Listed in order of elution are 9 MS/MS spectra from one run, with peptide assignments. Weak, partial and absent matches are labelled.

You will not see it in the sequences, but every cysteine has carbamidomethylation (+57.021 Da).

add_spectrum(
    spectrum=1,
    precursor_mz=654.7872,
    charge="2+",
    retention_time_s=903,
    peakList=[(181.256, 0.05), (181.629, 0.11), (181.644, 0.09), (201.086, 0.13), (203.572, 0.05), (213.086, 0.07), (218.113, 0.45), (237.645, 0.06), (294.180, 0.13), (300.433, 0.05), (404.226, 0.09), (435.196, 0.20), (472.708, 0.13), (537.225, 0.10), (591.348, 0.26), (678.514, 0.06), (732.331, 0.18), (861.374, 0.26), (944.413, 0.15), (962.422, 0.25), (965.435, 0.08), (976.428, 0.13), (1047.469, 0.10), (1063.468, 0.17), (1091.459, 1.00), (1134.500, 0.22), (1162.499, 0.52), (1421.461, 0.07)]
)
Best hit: DYRPAEETEAQ
Confidence: 99%
Bond coverage: 6 of 10; Order taken from the database: D1-R3, P4-E6
Fragment matches: y(2) at 218.113, b(3) at 435.196, b(6) at 732.331, b(7) at 861.374, b(8) at 962.422, b(9) at 1091.459, b(10) at 1162.499, y(2)-NH3 at 201.086, b(8)-H2O at 944.413, b(8)-H2O²⁺ at 472.708, b(9)-H2O²⁺ at 537.225, a(9) at 1063.468, a(10) at 1134.500

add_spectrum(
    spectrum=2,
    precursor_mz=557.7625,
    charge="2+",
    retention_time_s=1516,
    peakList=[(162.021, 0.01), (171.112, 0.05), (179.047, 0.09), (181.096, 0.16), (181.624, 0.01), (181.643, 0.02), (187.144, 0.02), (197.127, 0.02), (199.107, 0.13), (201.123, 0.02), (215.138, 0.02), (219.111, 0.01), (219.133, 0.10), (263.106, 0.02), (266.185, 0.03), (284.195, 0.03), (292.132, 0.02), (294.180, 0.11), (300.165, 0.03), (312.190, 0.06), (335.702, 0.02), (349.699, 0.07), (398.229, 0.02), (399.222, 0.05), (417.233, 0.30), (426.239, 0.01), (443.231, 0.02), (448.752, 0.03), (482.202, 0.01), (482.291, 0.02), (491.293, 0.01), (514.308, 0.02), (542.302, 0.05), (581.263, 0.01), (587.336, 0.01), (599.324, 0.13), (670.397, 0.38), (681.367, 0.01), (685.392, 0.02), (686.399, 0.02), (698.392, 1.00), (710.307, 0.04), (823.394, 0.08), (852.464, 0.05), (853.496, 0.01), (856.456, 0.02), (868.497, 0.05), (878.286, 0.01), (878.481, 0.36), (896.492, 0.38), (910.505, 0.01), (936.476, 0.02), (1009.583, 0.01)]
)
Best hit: SEHQVELIC
Confidence: 75%
Fragment matches: y(1) at 179.047, y(2) at 292.132, b(4) at 482.202, b(5) at 581.263, b(6) at 710.307, b(7) at 823.394, b(8) at 936.476

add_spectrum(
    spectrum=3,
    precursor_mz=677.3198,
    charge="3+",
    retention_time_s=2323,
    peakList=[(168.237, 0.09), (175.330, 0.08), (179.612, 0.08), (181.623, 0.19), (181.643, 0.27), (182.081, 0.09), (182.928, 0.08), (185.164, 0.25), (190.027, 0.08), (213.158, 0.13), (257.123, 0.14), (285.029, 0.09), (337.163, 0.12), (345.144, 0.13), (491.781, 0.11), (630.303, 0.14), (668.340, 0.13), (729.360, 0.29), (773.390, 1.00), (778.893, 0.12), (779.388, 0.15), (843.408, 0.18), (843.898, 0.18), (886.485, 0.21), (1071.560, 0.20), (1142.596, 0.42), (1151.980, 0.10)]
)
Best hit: AQHPGNIPNRDWAVEYY
Confidence: 90%
Bond coverage: 5 of 16; Order taken from the database: A1-H3, P4-A13
Fragment matches: y(1) at 182.081, y(2) at 345.144, b(3) at 337.163, b(13)²⁺ at 729.360, b(14)²⁺ at 778.893, b(15)²⁺ at 843.408, b(14)²⁺ 13C at 779.388

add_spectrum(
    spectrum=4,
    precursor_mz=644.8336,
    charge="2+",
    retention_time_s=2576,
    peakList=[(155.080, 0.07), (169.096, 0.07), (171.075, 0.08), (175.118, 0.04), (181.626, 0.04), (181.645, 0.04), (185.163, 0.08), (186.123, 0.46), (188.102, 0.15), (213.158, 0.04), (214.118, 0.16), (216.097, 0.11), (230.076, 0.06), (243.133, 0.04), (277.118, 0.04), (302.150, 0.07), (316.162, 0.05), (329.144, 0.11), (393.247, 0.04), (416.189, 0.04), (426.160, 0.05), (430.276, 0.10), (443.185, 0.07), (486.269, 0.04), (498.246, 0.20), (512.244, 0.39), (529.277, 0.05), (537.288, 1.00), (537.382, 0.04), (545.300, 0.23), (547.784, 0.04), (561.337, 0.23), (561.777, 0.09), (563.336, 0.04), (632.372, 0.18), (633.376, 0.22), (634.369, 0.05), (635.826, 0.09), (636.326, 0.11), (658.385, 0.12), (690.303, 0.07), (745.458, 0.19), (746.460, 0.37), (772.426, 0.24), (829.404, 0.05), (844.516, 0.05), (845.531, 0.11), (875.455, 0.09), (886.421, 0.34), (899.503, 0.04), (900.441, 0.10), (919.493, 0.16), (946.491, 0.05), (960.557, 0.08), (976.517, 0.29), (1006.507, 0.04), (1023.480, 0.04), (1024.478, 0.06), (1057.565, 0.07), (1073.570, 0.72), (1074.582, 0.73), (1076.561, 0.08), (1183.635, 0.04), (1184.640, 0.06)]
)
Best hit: NTPGFNIDAIAR
Confidence: 99%
Bond coverage: 8 of 11; Order taken from the database: N1-T2, A9-A11
Fragment matches: y(1) at 175.118, y(4) at 430.276, y(5) at 545.300, y(6) at 658.385, y(7) at 772.426, y(8) at 919.493, y(9) at 976.517, y(10) at 1073.570, y(10)²⁺ at 537.288, b(2) at 216.097, a(2) at 188.102, precursor-H2O²⁺ at 635.826, PGF internal at 302.150, PGFN internal at 416.189, PGFNI internal at 529.277, precursor-H2O²⁺ 13C at 636.326, y(10) 13C at 1074.582

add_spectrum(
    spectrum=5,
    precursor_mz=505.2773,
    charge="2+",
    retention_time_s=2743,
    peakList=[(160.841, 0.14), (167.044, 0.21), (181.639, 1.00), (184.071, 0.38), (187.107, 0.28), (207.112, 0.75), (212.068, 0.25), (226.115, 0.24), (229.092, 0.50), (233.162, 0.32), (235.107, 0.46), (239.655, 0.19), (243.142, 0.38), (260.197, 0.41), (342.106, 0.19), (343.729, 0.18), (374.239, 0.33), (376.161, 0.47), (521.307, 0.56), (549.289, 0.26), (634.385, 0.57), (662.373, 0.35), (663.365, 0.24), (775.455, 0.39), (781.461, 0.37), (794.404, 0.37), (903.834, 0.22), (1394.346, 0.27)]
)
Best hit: NNFLFNKL
Confidence: 99%
Bond coverage: 5 of 7; Order taken from the database: K7-L8
Fragment matches: y(2) at 260.197, y(3) at 374.239, y(4) at 521.307, y(6) at 781.461, b(2) at 229.092, b(3) at 376.161, b(2)-NH3 at 212.068

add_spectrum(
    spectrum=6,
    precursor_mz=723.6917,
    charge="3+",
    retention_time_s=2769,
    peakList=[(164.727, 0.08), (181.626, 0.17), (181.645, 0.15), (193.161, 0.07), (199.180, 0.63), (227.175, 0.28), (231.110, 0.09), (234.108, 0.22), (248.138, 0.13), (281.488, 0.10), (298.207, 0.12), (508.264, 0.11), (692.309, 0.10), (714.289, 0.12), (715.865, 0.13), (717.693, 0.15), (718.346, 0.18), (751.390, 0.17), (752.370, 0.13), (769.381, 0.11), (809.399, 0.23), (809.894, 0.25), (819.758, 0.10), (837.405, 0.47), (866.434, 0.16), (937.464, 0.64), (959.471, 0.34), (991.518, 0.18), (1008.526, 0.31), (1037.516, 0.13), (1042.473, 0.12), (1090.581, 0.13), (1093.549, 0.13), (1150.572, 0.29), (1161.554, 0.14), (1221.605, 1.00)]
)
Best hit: ANSGHPGAPLGMAPAAHVLWSQ
Confidence: 60%
Fragment matches: y(2) at 234.108, y(9) at 1008.526, b(8) at 692.309, b(11) at 959.471, b(13) at 1161.554, b(17)²⁺ at 769.381, y(6)-H2O at 751.390, y(6)-NH3 at 752.370, y(9)-NH3 at 991.518, b(18)-H2O²⁺ at 809.894, b(19)-H2O²⁺ at 866.434, precursor-H2O³⁺ at 717.693

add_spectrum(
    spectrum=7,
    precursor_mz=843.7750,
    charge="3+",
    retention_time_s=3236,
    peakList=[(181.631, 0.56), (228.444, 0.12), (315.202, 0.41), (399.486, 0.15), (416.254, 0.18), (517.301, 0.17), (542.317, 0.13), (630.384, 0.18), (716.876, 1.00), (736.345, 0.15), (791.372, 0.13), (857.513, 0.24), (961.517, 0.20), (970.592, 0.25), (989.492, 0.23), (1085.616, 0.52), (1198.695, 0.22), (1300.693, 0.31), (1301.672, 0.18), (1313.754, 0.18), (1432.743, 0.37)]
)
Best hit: GIYDKPSDLNNNLDLNLITTPAK
Confidence: 90%
Bond coverage: 9 of 22; Order taken from the database: G1-L9, N16-L17, P21-K23
Fragment matches: y(3) at 315.202, y(4) at 416.254, y(5) at 517.301, y(6) at 630.384, y(8) at 857.513, y(9) at 970.592, y(10) at 1085.616, y(11) at 1198.695, b(9) at 989.492

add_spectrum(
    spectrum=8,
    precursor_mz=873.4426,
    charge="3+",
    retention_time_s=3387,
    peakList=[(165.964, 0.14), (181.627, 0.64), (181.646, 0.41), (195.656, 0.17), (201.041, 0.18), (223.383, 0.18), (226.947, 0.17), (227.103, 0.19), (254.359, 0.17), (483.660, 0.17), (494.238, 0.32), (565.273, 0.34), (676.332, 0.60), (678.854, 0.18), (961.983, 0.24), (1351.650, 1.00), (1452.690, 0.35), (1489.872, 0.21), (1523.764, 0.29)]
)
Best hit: EPVWAIGTGLAATPEDAQDIHASIR
Confidence: 60%
Fragment matches: y(12) at 1351.650, y(12)²⁺ at 676.332, y(13) at 1452.690, y(14) at 1523.764, y(19)²⁺ at 961.983, b(2) at 227.103, b(4)-H2O at 494.238, b(5)-H2O at 565.273

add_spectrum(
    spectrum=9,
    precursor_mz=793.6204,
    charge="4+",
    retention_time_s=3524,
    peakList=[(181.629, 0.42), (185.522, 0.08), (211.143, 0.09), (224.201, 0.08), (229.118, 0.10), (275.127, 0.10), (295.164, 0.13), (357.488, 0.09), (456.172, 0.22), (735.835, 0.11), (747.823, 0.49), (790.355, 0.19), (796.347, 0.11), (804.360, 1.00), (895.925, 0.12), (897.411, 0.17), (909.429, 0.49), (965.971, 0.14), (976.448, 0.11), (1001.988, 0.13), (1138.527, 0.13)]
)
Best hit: HHVVEPHDANDENLPLLADASPDDQFYI
Confidence: 90%
Bond coverage: 6 of 27; Order taken from the database: V3-N13, P15-L16, A18-F26, Y27-I28
Fragment matches: y(2) at 295.164, b(2) at 275.127, b(13)²⁺ at 747.823, b(14)²⁺ at 804.360, b(16)²⁺ at 909.429, b(17)²⁺ at 965.971, LP internal at 211.143, VE internal at 229.118, PDDQ internal at 456.172

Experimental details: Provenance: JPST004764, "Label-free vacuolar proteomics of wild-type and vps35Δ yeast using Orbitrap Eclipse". Species: Saccharomyces cerevisiae. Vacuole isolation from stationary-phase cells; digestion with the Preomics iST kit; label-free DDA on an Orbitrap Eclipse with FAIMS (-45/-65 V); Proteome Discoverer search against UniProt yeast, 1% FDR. Experimental condition: strain: BY4741; material: isolated vacuoles; genotype: wild type; time: stationary phase. Digestion enzyme: trypsin. Instrument and fragmentation method: Orbitrap Eclipse, HCD.